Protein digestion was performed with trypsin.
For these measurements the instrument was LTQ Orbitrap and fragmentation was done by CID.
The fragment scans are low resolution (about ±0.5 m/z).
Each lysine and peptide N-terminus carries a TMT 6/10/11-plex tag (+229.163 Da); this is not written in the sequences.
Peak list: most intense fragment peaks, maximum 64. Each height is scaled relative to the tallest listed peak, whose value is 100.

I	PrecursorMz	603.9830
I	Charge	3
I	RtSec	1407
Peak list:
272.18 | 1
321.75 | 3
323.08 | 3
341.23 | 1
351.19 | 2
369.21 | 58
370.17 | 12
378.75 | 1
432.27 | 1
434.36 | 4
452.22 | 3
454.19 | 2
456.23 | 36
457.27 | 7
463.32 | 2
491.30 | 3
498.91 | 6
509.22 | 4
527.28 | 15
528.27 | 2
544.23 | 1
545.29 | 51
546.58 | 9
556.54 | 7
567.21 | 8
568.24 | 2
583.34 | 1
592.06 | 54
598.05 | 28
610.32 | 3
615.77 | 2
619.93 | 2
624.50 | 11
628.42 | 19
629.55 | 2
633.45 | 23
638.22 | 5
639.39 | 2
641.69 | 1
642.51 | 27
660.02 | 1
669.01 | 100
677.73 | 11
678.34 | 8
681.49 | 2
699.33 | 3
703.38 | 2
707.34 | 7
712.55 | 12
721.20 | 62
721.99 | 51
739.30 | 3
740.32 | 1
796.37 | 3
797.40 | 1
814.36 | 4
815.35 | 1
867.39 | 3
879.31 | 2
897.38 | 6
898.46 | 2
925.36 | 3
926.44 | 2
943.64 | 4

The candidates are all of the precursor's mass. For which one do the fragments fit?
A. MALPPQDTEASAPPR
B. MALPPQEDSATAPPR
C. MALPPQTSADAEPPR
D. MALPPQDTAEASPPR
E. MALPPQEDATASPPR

The answer is E.

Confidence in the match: firm, 99%
Peaks accounted for:
- y3, 369.21
- y3 M+1, 370.17
- y4, 456.23
- y4 M+1, 457.27
- b7(2+), 498.91
- y5-H2O, 509.22
- y5, 527.28
- y5 M+1, 528.27
- b3, 545.29
- b9(2+), 592.06
- precursor-H2O(3+), 598.05
- y6-H2O, 610.32
- y12-H2O(2+) or b4-H2O, 624.50
- y6, 628.42
- y6 M+1, 629.55
- y12(2+) or b10-H2O(2+), 633.45
- b10(2+) or b4, 642.51
- b11-H2O(2+), 669.01
- b11(2+), 677.73
- y7, 699.33
- b12-H2O(2+), 712.55
- b12(2+), 721.20
- b5, 739.30
- b5 M+1, 740.32
- y8-H2O, 796.37
- y8-H2O M+1, 797.40
- y8, 814.36
- y8 M+1, 815.35
- b6, 867.39